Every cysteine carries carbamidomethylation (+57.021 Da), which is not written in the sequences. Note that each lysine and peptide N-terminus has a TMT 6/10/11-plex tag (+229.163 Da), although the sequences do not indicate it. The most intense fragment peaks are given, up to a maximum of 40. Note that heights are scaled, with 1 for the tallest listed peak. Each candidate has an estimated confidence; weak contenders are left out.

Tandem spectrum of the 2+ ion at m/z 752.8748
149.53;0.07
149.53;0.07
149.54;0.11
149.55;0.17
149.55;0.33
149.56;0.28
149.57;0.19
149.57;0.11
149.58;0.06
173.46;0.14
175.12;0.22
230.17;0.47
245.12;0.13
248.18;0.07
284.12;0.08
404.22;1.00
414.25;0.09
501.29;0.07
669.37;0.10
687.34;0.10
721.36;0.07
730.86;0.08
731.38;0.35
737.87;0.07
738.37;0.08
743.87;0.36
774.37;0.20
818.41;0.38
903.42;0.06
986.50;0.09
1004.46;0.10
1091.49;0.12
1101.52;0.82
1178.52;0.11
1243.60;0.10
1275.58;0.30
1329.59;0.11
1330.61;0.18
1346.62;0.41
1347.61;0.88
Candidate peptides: {"PSSTESPADAASR": 0.99}
Calculated monoisotopic mass: 1503.7368 Da; Mass error: -1.2 ppm; Taxon: Chaetomium thermophilum; Precursor neutral mass: 1503.735 Da; Order taken from the database: P7-A8
Marked peaks:
175.12 y1 +R
404.22 y4 +AAS
687.34 y7 +PAD
774.37 y8 +S
903.42 y9 +E
1004.46 y10 +T
1091.49 y11 +S
1178.52 y12 +S
414.25 b2 +PS
501.29 b3 +S
731.38 b5 +TE
818.41 b6 +S
986.50 b8 +PA
1101.52 b9 +D
1243.60 b11 +AA
245.12 y2-NH3
743.87 parent-H2O++
284.12 internal-PAD
230.17 cleaved tag

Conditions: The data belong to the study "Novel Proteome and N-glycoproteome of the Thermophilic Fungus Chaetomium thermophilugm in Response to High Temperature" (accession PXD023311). Sample from Thermochaetoides thermophila. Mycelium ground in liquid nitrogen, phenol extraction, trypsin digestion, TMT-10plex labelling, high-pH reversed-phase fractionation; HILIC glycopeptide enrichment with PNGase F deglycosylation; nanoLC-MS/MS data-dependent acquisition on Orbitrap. Experimental condition: strain: CGMCC 3.17990; material: mycelium; medium: CCM medium; time: 3 days growth; temperature: 30, 50 and 55 °C mixed in one TMT set; fraction: 2. Protease used: trypsin. Acquired on Q Exactive Plus with HCD.